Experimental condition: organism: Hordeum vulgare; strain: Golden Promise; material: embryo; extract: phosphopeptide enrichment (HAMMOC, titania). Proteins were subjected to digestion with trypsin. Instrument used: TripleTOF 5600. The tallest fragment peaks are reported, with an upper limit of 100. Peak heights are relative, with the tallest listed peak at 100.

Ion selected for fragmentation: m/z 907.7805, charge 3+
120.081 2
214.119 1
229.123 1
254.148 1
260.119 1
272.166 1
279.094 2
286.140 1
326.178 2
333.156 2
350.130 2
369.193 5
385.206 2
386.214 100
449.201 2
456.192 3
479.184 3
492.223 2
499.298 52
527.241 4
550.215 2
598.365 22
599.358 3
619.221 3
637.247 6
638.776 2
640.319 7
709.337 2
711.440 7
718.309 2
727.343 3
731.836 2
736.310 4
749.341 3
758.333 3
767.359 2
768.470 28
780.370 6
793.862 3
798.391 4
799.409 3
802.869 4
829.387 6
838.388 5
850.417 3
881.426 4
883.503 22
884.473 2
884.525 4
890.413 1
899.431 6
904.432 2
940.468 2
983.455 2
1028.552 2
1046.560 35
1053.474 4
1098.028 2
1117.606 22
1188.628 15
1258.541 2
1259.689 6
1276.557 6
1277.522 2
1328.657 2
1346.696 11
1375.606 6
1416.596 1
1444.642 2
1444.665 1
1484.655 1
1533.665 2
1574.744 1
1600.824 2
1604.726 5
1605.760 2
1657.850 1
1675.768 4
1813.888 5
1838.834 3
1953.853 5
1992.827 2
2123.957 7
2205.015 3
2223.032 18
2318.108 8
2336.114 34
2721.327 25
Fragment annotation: 120.081 (F immonium); 214.119 (int(AAA)); 286.140 (int(DGL)); 333.156 (int(NFA)); 369.193 (y4-NH3); 385.206 (int(DGLV)); 386.214 (y4); 449.201 (int(YDGL)); 456.192 (b4); 499.298 (y5); 527.241 (b5); 598.365 (y6); 638.776 (b12²⁺); 640.319 (b6); 709.337 (b7-H2O); 711.440 (y7); 727.343 (b7); 731.836 (b14²⁺); 758.333 (b15-H2O²⁺); 767.359 (b15²⁺); 768.470 (y8); 780.370 (b8-H2O); 793.862 (b16-H2O²⁺); 798.391 (b8); 802.869 (b16²⁺); 829.387 (b17-H2O²⁺); 838.388 (b17²⁺); 881.426 (b9-H2O); 883.503 (y9); 899.431 (b9); 1028.552 (y10-H2O); 1046.560 (y10); 1053.474 (b21-H2O²⁺); 1117.606 (y11); 1188.628 (y12); 1258.541 (b12-H2O); 1259.689 (y13); 1276.557 (b12); 1346.696 (y14); 1375.606 (b13); 1444.642 (b14-H2O); 1604.726 (b16); 1675.768 (b17); 1838.834 (b18); 1953.853 (b19); 2123.957 (b21); 2205.015 (b22-H2O); 2223.032 (b22); 2318.108 (b23-H2O); 2336.114 (b23); 2721.327 (precursor)
Candidate: GHNFALSATFDDVSAAAYDGLVIPGGR (prob. 0.99)
Modifications: none
Elemental formula: C121H181N33O39
Mass error: +0.1 ppm
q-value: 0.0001
Measured neutral mass: 2720.320 Da
Order not shown by the fragments: G1-F4, F10-D12, P24-R27